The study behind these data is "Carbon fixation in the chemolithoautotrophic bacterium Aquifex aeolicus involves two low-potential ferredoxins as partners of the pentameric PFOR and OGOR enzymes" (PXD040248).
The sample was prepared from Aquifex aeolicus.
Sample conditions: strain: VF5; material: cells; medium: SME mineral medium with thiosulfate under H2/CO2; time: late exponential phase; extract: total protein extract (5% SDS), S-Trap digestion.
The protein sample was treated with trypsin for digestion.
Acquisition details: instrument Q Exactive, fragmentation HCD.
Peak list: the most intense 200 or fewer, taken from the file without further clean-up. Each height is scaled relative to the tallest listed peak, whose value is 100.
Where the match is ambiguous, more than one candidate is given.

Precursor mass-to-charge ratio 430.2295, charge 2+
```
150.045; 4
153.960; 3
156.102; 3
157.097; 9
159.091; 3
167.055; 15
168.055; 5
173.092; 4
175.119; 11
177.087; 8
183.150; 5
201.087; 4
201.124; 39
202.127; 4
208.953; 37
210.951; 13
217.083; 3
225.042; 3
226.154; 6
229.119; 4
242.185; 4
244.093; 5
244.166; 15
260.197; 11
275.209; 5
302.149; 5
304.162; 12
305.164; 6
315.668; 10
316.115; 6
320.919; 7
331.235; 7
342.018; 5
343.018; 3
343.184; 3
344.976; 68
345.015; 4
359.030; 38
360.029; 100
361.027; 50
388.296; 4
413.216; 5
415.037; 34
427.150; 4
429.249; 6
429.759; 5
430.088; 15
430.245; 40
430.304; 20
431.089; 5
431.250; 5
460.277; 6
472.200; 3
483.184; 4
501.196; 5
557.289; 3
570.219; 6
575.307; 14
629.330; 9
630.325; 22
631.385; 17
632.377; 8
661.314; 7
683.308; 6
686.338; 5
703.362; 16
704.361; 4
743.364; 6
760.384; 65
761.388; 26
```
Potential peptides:
1) VGQDEAIK (high)
Formula: C36H62N10O14
Calculated monoisotopic mass: 858.4447 Da
Precursor mass error: -0.3 ppm
Share of listed intensity explained: 19%
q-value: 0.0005
Protein: ATP-dependent Clp protease (clpC, O67325)
Position in protein: 504-511
Neutral mass: 858.444 Da
Fragment matches:
260.20: y2
331.24: y3
460.28: y4
575.31: y5
703.36: y6
760.38: y7
157.10: b2
242.19: y2-H2O
557.29: y5-H2O
686.34: y6-NH3
343.18: y6-H2O++
743.36: y7-NH3
704.36: y6 isotope
761.39: y7 isotope